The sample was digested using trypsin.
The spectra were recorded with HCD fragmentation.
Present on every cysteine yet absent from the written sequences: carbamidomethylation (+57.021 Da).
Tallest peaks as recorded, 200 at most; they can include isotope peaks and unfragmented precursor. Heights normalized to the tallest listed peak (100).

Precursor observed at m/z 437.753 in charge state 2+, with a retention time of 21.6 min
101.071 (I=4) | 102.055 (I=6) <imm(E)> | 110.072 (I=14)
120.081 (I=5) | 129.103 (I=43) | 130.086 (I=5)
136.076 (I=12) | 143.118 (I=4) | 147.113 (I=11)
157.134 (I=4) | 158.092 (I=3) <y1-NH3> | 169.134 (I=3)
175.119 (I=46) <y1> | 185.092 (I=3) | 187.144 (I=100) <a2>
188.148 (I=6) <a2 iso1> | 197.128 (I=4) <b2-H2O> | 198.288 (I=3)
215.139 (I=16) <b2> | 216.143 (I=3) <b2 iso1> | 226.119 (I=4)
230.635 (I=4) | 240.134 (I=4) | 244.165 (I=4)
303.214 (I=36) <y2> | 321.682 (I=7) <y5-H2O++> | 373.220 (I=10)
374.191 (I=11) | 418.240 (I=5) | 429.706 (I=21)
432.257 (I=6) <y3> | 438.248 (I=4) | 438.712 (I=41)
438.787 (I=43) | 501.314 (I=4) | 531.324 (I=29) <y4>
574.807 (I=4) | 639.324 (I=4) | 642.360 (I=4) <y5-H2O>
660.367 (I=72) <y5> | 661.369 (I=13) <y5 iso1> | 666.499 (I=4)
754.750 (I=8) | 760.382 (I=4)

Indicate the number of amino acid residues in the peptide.
It has 7 residues.

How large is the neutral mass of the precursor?
In daltons, 873.491, from (m/z − 1.00728) × 2.

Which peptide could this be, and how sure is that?
TLEVEKR
Confidence: very high, 98%
Could also be: none close

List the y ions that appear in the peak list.
y1, y2, y3, y4 and y5.

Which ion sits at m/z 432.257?
The signal at m/z 432.257 corresponds to y3, namely the last 3 residues (EKR), charge 1+.